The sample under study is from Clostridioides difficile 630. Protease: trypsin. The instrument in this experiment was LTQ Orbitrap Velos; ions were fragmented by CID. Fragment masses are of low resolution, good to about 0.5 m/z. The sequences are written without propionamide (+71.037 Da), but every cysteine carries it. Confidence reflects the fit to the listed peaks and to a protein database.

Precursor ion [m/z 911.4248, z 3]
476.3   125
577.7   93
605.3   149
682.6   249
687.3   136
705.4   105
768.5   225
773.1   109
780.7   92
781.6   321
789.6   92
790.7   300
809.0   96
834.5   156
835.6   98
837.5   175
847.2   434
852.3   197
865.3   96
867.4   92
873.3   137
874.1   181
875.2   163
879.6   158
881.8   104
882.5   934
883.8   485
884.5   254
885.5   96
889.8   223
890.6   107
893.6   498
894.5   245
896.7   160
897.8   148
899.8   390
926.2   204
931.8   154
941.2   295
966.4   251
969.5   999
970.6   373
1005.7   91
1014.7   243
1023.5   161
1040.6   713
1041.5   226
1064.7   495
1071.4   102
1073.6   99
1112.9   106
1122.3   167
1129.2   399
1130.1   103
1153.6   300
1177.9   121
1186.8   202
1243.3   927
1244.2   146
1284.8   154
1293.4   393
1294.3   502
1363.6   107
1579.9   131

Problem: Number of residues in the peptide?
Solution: 24 residues in total.

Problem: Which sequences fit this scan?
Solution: FTIETIM(+15.99)NPDNASEIASNYEDITK (99%)

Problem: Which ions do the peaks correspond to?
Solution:
y8 969.5
y7 or b16++ 882.5
b22++ 1243.3
y9 1040.6
b19++ 1064.7
b15++ 847.2
b20++ 1129.2
y23++ 1293.4
y8 isotope 970.6
b14-H2O++ 781.6
b14++ 790.7
y10 1153.6
y17++ 941.2
b8 966.4
b12++ 682.6
y18++ 1014.7
y9 isotope 1041.5
y6 768.5
b17++ 926.2
b21++ 1186.8
y9-NH3 1023.5
b7-H2O 834.5
b23-H2O++ or y23-NH3++ 1284.8
y5 605.3
b6-H2O 687.3
b14 1579.9
y4 476.3
b12 1363.6
b6 705.4
y19++ 1071.4

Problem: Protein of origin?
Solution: ABC-type transport system, oligopeptide-family extracellular solute-binding protein (oppA, Q18A51), residues 117 to 140.

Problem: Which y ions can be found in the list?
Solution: y4, y5, y6, y8, y9, y10, y17, y18, y19 and y23.

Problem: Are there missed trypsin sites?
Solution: The peptide contains none.